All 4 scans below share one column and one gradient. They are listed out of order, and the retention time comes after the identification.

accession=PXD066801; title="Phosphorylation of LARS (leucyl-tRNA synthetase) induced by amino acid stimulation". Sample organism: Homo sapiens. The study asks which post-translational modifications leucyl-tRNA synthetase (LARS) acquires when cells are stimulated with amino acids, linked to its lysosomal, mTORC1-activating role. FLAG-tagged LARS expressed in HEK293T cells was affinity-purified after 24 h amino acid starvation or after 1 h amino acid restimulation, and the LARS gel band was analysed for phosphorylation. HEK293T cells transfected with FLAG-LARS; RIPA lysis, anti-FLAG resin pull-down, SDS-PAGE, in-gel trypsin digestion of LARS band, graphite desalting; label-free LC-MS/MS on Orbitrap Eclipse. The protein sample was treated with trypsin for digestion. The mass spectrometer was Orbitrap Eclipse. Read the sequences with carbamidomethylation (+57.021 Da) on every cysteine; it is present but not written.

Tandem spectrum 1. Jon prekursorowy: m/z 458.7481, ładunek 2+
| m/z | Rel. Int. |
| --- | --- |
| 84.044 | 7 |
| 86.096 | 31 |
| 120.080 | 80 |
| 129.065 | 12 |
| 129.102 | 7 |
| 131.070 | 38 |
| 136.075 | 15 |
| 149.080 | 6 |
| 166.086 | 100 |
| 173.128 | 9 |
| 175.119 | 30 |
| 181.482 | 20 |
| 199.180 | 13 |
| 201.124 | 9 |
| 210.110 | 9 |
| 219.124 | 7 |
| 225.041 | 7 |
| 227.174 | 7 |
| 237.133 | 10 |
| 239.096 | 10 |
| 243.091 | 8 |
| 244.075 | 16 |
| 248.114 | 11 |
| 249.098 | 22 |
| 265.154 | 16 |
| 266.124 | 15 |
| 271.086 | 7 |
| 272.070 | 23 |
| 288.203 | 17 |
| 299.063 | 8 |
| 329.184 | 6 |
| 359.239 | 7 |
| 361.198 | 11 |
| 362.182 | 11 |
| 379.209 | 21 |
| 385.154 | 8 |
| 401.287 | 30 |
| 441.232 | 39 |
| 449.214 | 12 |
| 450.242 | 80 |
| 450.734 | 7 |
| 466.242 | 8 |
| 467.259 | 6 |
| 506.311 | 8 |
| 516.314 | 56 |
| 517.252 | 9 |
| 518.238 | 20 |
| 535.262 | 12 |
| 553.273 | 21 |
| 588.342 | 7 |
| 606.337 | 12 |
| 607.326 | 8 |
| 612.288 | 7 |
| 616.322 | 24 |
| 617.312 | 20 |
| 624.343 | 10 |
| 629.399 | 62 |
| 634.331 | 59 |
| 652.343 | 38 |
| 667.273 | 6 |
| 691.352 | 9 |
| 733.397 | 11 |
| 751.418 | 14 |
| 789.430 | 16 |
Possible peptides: {"QHLSSVVF": "99%"}
Labelled peaks:
ion	m/z
imm. Q-NH3	84.044
imm. L/I	86.096
imm. F	120.080
y1	166.086
internal LS-CO	173.128
internal LS	201.124
b2-H2O	248.114
b2-NH3	249.098
y2	265.154
b2	266.124
b3-H2O	361.198
b3-NH3	362.182
b3	379.209
b4-NH3	449.214
b4	466.242
b5-H2O	535.262
b5	553.273
a6	624.343
b6-H2O	634.331
b6	652.343
b7-H2O	733.397
b7	751.418
Recorded at 59.5 min

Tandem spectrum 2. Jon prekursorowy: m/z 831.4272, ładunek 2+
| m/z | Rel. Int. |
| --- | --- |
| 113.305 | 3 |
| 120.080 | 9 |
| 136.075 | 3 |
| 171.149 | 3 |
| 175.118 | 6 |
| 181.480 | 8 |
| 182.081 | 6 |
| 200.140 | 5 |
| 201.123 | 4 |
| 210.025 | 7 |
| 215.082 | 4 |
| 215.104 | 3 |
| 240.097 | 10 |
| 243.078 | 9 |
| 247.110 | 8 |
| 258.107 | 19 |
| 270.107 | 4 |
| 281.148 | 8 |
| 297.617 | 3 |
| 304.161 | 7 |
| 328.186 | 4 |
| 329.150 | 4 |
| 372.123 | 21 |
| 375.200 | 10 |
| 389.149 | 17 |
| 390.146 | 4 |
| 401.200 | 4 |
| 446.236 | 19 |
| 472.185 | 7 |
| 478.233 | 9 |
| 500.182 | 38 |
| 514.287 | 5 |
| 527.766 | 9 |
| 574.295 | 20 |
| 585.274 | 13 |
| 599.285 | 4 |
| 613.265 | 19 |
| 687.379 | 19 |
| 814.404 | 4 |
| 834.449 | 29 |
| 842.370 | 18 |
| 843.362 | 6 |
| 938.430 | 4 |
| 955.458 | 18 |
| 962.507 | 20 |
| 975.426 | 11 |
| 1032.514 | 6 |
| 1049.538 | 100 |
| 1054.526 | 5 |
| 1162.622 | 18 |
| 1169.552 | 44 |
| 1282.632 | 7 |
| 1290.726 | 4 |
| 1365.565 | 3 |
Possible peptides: {"CPVLEDQLVDLVVY": "99%"}
Labelled peaks:
ion	m/z
imm. Y	136.075
y1	182.081
y2	281.148
b5	599.285
b7	842.370
b8-NH3	938.430
b8	955.458
b9	1054.526
b10	1169.552
b11	1282.632
Recorded at 135.5 min

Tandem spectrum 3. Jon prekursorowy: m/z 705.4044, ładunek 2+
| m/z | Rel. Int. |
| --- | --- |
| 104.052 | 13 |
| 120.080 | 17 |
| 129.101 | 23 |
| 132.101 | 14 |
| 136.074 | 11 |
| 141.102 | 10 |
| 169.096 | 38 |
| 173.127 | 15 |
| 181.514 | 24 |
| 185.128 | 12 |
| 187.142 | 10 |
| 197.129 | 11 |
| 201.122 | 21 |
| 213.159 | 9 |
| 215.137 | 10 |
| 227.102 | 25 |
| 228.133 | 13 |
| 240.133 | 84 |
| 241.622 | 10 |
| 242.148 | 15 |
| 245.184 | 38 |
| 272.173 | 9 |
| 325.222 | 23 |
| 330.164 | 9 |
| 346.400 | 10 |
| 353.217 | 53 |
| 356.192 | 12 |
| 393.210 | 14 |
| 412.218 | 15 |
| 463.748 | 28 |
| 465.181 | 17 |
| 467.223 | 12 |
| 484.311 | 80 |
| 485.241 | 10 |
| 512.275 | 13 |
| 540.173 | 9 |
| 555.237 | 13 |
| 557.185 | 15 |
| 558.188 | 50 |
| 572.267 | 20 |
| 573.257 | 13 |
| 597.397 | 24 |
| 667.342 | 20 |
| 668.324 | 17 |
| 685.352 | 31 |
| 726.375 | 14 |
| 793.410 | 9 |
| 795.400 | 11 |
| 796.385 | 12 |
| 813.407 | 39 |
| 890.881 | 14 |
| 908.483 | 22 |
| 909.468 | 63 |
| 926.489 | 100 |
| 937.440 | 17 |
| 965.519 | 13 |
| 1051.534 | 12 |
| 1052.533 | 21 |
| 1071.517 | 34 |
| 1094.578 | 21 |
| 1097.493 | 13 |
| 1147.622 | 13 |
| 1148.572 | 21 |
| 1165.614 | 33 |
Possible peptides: {"SLEQNIQLPAALL": "99%"}
Labelled peaks:
ion	m/z
y1	132.101
internal PA-CO	141.102
internal PA	169.096
a2	173.127
internal AL	185.128
b2	201.122
internal NI	228.133
internal PAA	240.133
internal IQ	242.148
y2	245.184
b3	330.164
internal LPAA	353.217
internal QNI	356.192
y5	484.311
b5-NH3	555.237
b5	572.267
y6	597.397
b6-H2O	667.342
b6-NH3	668.324
b6	685.352
b7-H2O	795.400
b7-NH3	796.385
b7	813.407
b8-H2O	908.483
b8-NH3	909.468
b8	926.489
b10	1094.578
b11	1165.614
Recorded at 127.9 min

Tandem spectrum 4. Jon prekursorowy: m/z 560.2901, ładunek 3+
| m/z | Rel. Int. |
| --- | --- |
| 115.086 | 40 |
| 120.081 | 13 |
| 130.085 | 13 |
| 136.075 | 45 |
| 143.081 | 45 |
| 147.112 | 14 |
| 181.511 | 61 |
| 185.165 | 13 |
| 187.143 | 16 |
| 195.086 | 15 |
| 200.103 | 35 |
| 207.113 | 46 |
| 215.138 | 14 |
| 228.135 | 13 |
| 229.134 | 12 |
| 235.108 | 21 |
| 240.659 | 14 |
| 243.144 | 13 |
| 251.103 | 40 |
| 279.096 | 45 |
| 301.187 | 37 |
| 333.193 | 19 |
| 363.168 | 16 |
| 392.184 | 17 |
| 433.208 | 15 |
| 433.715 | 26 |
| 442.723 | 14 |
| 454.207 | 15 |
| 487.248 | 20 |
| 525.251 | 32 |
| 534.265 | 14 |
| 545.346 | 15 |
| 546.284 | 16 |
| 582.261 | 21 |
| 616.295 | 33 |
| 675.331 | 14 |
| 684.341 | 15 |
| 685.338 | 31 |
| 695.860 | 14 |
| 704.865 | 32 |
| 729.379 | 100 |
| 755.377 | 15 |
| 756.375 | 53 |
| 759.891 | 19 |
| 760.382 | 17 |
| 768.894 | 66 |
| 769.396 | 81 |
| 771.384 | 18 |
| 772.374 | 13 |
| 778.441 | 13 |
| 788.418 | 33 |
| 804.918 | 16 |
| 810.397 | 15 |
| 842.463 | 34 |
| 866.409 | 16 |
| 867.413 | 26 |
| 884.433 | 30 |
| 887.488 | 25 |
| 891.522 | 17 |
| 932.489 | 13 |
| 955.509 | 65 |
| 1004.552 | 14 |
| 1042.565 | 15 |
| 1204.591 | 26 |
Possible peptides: {"AAGAGATHSPPTDLVWK": "99%"}
Labelled peaks:
ion	m/z
a2	115.086
y1-NH3	130.085
b2	143.081
y1	147.112
b3	200.103
y2	333.193
y4	545.346
y13-H2O(2+)	695.860
y13(2+)	704.865
y15-H2O(2+)	759.891
y15-NH3(2+)	760.382
y15(2+)	768.894
y15(2+)+i	769.396
y8	955.509
y9	1042.565
Recorded at 58.2 min